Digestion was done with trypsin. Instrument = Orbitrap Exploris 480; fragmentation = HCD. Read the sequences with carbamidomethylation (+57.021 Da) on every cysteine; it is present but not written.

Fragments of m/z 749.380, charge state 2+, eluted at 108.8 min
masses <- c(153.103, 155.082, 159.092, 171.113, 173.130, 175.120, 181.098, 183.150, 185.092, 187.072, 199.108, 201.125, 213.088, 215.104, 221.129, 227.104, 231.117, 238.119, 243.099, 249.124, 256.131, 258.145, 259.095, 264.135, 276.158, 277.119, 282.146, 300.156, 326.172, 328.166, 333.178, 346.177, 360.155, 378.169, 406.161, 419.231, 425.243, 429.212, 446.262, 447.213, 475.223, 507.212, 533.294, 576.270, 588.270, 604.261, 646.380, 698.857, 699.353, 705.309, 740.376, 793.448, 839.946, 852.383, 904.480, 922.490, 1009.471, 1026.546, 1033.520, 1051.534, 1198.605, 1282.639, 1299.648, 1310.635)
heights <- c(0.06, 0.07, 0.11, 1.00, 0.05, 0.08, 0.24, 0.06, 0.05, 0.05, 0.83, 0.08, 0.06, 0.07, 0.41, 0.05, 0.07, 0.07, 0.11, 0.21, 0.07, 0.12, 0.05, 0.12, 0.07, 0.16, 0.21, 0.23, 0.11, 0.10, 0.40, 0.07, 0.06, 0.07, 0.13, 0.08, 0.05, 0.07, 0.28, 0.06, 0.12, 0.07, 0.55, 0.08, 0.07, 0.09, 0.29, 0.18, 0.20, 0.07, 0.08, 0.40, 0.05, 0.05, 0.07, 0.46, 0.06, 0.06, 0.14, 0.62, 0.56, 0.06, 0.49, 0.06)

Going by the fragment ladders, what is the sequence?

The precursor at m/z 749.380 with charge 2+ has a neutral mass of 1496.745 Da.

y ladder from the C-terminus, baseline water + proton = 19.018:
y2 276.158: +257.140 = a gap (could be E + K, or R + T, in either order)
y3 333.178: +57.020 = G
y4 446.262: +113.084 = L/I
y5 533.294: +87.032 = S
y6 646.380: +113.086 = L/I
y7 793.448: +147.068 = F
y8 922.490: +129.042 = E
y9 1051.534: +129.044 = E
y10 1198.605: +147.071 = F
y11 1299.648: +101.043 = T
Subtract the last y ion from the whole peptide (MH+): 198.10 = a gap (could be P + T, in either order)

b ions in order from the N-terminus, measured from a proton (1.007):
b2 199.108: +198.101 = a gap (could be P + T, in either order)
b3 300.156: +101.048 = T
b5 576.270: +276.114 = a gap (could be E + F, in either order)
b6 705.309: +129.039 = E
b7 852.383: +147.074 = F

The steps fix <198.101>TFEEFLSLG<257.140>, where a mass stands for residues that they leave open. Leu and Ile weigh the same, so both are written L.

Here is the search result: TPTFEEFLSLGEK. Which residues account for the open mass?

Gap 198.101 -> TP (198.100)
Gap 257.140 -> EK (257.138)
The whole peptide comes to 1496.740 Da, against 1496.745 measured.

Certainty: 0.99
Ion assignments: 171.113 is a2, 173.130 is int. LS-CO, 181.098 is b2-H2O, 187.072 is int. GE, 199.108 is b2, 201.125 is int. LS, 221.129 is int. TF-CO, 249.124 is int. TF, 258.145 is y2-H2O, 259.095 is int. EE, 276.158 is y2, 277.119 is int. FE, 282.146 is b3-H2O, 300.156 is b3, 328.166 is int. PTF-H2O, 333.178 is y3, 346.177 is int. PTF, 360.155 is int. TFE-H2O, 378.169 is int. TFE, 406.161 is int. FEE, 429.212 is b4-H2O, 446.262 is y4, 475.223 is int. PTFE, 507.212 is int. TFEE, 533.294 is y5, 576.270 is b5, 604.261 is int. PTFEE, 646.380 is y6, 698.857 is y12++, 699.353 is y12++ M+1, 705.309 is b6, 740.376 is precursor-H2O++, 793.448 is y7, 852.383 is b7, 904.480 is y8-H2O, 922.490 is y8, 1033.520 is y9-H2O, 1051.534 is y9, 1198.605 is y10, 1299.648 is y11